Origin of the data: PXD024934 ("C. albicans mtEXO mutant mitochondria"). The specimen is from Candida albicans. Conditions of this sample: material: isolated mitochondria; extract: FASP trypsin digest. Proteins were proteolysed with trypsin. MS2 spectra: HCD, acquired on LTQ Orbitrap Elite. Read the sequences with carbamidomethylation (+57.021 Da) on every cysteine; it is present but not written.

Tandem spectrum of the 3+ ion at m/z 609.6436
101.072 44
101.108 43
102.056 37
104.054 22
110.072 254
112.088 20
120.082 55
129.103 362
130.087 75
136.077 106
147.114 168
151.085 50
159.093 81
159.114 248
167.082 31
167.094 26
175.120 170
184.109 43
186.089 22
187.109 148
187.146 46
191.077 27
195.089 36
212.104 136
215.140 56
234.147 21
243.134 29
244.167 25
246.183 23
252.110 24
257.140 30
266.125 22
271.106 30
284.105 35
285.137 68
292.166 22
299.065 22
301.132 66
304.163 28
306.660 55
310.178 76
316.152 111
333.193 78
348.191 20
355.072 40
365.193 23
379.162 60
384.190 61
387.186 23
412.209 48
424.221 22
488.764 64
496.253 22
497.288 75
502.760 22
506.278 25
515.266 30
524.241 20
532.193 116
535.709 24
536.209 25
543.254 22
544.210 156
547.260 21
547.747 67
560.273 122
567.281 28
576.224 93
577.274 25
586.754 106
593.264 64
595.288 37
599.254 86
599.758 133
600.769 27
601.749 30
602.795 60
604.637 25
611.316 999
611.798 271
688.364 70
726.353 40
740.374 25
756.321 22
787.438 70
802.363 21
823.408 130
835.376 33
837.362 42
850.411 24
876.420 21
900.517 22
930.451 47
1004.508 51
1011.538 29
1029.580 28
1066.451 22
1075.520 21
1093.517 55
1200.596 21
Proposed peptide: KPNLHGYGHPNPPNER - 90%
Molecular formula: C80H119N27O23; Monoisotopic mass: 1825.8972 Da; Precursor mass error: +6.4 ppm; From protein: non-specific serine/threonine protein kinase (FOB64_000203, A0A8H6C375); Residues: 343-358; Order taken from the database: K1-H9, P13-N14
Annotation: 110.072 immonium H; 175.120 y1; 823.408 y7; 136.077 immonium Y; 306.660 y5²⁺; 1004.508 b9; 412.209 y7²⁺; 101.108 a1; 726.353 y6; 102.056 immonium E; 595.288 y5-NH3; 515.266 y4; 304.163 y2; 502.760 b9²⁺; 112.088 immonium R-NH3
Likely interfering peptide: SVEIVKPDNSK, charge 2, m/z 608.34; its peaks: 147.114 y1; 187.109 b2; 234.147 y2; 316.152 b3; 348.191 y3; 560.273 y5; 688.364 y6; 787.438 y7; 900.517 y8